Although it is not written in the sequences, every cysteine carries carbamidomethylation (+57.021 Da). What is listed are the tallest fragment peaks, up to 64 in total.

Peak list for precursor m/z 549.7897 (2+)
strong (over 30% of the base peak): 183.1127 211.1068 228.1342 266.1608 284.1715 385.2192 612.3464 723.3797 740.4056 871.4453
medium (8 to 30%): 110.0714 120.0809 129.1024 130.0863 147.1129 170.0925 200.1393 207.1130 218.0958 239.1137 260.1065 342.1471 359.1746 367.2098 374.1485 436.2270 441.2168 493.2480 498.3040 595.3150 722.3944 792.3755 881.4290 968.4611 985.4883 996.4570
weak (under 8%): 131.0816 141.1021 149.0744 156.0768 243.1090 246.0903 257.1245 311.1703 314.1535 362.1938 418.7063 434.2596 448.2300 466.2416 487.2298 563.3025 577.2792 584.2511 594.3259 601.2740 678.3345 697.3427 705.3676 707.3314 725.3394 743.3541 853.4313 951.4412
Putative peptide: LNMQNITHK - confident
PTMs: none
Chemical formula: C46H79N15O14S
Precursor mass error: -0.3 ppm
Share of listed intensity explained: 77%
Bonds covered: 8 of 8
Observed mass: 1097.565 Da
Residues the ladder does not order: none
Explained peaks: [(147.11, "y1"), (284.17, "y2"), (385.22, "y3"), (498.30, "y4"), (612.35, "y5"), (740.41, "y6"), (871.45, "y7"), (436.23, "y7(2+)"), (985.49, "y8"), (493.25, "y8(2+)"), (228.13, "b2"), (359.17, "b3"), (487.23, "b4"), (601.27, "b5"), (129.10, "y1-H2O"), (130.09, "y1-NH3"), (266.16, "y2-H2O"), (367.21, "y3-H2O"), (595.32, "y5-NH3"), (722.39, "y6-H2O"), (723.38, "y6-NH3"), (362.19, "y6-NH3(2+)"), (853.43, "y7-H2O"), (968.46, "y8-NH3"), (211.11, "b2-NH3"), (342.15, "b3-NH3"), (584.25, "b5-NH3"), (200.14, "a2"), (218.10, "internal NM-CO"), (239.11, "internal TH"), (243.11, "internal QN"), (246.09, "internal NM"), (260.11, "internal MQ"), (374.15, "internal NMQ"), (466.24, "internal NITH"), (110.07, "imm H")]

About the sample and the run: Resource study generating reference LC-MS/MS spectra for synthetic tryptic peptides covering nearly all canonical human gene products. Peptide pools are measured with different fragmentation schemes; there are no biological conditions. Note that fragmentation was by HCD. Sample: chemically synthesised peptides.